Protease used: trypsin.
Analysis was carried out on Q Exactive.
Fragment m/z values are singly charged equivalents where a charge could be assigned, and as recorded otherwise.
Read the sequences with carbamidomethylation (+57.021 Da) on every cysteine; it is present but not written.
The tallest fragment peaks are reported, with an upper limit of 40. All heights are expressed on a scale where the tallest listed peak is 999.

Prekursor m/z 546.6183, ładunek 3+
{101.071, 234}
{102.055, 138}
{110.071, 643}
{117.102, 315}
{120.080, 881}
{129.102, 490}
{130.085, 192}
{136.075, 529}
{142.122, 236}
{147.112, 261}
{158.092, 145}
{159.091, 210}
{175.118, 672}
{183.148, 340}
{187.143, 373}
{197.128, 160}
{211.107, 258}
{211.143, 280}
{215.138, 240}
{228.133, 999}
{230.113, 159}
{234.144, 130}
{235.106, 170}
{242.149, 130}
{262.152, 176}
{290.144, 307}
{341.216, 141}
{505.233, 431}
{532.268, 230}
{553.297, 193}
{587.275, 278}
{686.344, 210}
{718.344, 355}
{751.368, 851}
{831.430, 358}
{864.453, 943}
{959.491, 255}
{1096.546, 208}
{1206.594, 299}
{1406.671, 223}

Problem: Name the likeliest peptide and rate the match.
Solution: ITQAQHQLWLEDR (confidence 99%)

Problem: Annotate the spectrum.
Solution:
| m/z | ion |
|---|---|
| 101.071 | imm(Q) |
| 102.055 | imm(E) |
| 110.071 | imm(H) |
| 158.092 | y(1)-NH3 |
| 159.091 | imm(W) |
| 175.118 | y(1) |
| 187.143 | a(2) |
| 197.128 | b(2)-H2O |
| 215.138 | b(2) |
| 290.144 | y(2) |
| 532.268 | y(4) |
| 718.344 | y(5) |
| 831.430 | y(6) |
| 959.491 | y(7) |
| 1096.546 | y(8) |
| 1206.594 | y(9)-H2O |
| 1406.671 | y(11)-NH3 |

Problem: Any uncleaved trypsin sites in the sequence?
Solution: None were missed.

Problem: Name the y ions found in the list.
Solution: y1, y2, y4, y5, y6, y7 and y8.

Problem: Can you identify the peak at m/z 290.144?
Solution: m/z 290.144 is assigned as y(2), that is, the last 2 residues (DR), charge 1+.